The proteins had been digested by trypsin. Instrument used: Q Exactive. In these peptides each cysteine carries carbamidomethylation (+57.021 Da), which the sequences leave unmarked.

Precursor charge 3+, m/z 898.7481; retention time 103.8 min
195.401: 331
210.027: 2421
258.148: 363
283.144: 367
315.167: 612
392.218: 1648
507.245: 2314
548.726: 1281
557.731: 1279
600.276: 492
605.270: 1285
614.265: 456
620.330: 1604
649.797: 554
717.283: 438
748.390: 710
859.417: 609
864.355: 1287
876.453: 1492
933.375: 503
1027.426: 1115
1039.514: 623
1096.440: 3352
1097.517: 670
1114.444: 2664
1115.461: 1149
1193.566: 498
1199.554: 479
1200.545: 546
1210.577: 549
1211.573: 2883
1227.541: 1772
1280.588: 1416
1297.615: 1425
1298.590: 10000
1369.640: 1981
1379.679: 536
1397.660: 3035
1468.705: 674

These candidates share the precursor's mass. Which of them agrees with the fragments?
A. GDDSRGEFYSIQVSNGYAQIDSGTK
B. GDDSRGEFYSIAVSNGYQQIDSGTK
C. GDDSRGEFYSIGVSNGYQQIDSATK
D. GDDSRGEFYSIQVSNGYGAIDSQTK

Candidate B, GDDSRGEFYSIAVSNGYQQIDSGTK. Tally of matched b and y ions: 12 for A, 18 for B, 7 for C and 8 for D.

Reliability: very high, 99%
Fragment annotation:
int. AVS	258.148
y(4)	392.218
y(5)	507.245
b(10)-H2O++	548.726
b(10)++	557.731
b(11)-H2O++	605.270
b(11)++	614.265
y(6)	620.330
b(12)++	649.797
b(7)	717.283
y(7)	748.390
y(8)-NH3	859.417
b(8)	864.355
y(8)	876.453
b(9)	1027.426
y(9)	1039.514
b(10)-H2O	1096.440
b(10)	1114.444
y(11)-NH3	1193.566
y(11)	1210.577
b(11)	1227.541
y(12)-NH3	1280.588
y(12)	1297.615
b(12)	1298.590
b(13)	1397.660